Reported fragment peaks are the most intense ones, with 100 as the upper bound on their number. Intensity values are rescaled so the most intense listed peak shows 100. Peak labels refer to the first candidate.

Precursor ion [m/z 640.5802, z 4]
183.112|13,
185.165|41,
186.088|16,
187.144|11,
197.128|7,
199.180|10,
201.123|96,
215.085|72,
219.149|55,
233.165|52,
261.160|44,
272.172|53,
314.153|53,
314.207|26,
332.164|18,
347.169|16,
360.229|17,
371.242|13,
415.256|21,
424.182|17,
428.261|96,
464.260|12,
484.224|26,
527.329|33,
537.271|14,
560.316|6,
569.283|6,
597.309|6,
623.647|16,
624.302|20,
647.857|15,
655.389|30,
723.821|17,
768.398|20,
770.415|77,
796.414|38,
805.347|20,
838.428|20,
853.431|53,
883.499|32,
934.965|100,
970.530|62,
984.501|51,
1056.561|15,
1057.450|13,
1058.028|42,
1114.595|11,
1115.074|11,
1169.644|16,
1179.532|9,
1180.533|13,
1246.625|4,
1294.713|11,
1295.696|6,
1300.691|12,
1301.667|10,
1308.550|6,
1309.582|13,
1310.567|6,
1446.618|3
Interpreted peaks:
215.09: b2-H2O
314.15: b3-H2O
332.16: b3
360.23: internal VLF
464.26: y7²⁺
560.32: y4
569.28: y14³⁺
623.65: y15³⁺
796.41: y13²⁺
853.43: y14²⁺
934.97: y15²⁺
984.50: y16²⁺
1056.56: y8
1058.03: y17²⁺
1169.64: y9
1300.69: y10
First choice: MTVLFVYNGPHMLEPNRWNLK
Assignment confidence: 99%
PTMs: none | Theoretical neutral mass: 2558.2926 Da | Mass error: -0.4 ppm | Share of listed intensity explained: 32% | Bond coverage: 11 of 20 | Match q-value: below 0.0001 | Source protein: Structural maintenance of chromosomes protein 5 (Smc5, Q8CG46) | Position in protein: 1066-1086 | Precursor neutral mass: 2558.292 Da
Probably co-isolated: TVITPDPNLSIDQVGVPR, charge 3, m/z 641.02; its peaks: b2 201.12, y2 272.17, b3 314.21, y3 371.24, b4 415.26, y4 428.26, y5 527.33, y6 655.39, y7 770.42, b8 838.43, y8 883.50, y9 970.53, y12 1294.71

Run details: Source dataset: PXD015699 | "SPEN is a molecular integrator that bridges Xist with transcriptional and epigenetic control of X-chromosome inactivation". Sampled organism(s): Mus musculus. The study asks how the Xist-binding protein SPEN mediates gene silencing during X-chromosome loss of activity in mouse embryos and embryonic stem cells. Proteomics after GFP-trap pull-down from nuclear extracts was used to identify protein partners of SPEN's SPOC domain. Conditions of this sample: material: nuclear extract; extract: GFP-trap immunoprecipitate. The peptides come from proteins digested with trypsin. Acquired on Q Exactive HF-X with HCD.